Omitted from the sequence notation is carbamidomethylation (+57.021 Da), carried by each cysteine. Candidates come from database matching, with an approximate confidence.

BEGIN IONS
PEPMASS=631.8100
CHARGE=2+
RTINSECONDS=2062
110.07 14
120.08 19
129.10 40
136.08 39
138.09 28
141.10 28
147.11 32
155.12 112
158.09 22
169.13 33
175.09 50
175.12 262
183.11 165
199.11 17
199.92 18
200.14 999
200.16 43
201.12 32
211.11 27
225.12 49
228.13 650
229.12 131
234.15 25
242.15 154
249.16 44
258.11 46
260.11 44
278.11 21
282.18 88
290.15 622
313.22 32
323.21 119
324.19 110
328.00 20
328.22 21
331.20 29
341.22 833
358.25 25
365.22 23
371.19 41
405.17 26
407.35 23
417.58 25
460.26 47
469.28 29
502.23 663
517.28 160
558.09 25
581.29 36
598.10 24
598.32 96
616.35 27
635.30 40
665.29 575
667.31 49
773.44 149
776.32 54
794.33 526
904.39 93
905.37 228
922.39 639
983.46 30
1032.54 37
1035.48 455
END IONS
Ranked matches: {"NLLQEYPDDR": "fairly high, 90%"}
Mods: none
Error: +9.2 ppm
Matched intensity: 80%
Bond coverage: 8 of 9
Protein match: Disabled homolog 2-interacting protein (DAB2IP, Q5VWQ8)
Protein positions: 537-546
Precursor neutral mass: 1261.605 Da
Order not fixed by the main ion series: N1-L2
Ions assigned:
m/z 175.12: y1+
m/z 290.15: y2+
m/z 405.17: y3+
m/z 502.23: y4+
m/z 665.29: y5+
m/z 794.33: y6+
m/z 922.39: y7+
m/z 1035.48: y8+
m/z 228.13: b2+
m/z 341.22: b3+
m/z 469.28: b4+
m/z 598.32: b5+
m/z 158.09: y1-NH3+
m/z 776.32: y6-H2O+
m/z 905.37: y7-NH3+
m/z 211.11: b2-NH3+
m/z 323.21: b3-H2O+
m/z 324.19: b3-NH3+
m/z 581.29: b5-NH3+
m/z 200.14: a2+
m/z 313.22: a3+
m/z 242.15: internal-LQ
m/z 258.11: internal-QE
m/z 371.19: internal-LQE
m/z 136.08: immonium Y

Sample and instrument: Organism: Homo sapiens. MS2 fragmentation method: HCD.